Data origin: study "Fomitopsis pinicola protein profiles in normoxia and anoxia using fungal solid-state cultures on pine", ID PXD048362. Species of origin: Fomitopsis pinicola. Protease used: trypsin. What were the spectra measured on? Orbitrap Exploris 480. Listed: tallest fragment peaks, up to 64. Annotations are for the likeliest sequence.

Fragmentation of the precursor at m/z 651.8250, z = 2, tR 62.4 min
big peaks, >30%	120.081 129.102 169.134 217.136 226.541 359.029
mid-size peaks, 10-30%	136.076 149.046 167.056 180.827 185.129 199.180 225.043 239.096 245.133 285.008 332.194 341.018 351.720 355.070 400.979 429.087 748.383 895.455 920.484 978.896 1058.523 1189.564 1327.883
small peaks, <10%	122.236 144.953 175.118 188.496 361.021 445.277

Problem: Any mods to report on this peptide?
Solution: The answer is no.

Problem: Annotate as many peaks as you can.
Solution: 332.194: y3, 445.277: y4, 748.383: y7, 895.455: y8, 1058.523: y9, 1189.564: y10, 245.133: b2, 129.102: y1-H2O, 217.136: a2, 120.081: imm(F), 136.076: imm(Y)

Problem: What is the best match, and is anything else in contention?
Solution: IMYFTDSLANK
Est. probability: 99%

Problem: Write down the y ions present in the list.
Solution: y3, y4, y7, y8, y9 and y10.

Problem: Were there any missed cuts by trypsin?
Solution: Count: 0.

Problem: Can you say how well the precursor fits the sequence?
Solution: The computed m/z is 651.8236; the error is therefore +2.2 ppm.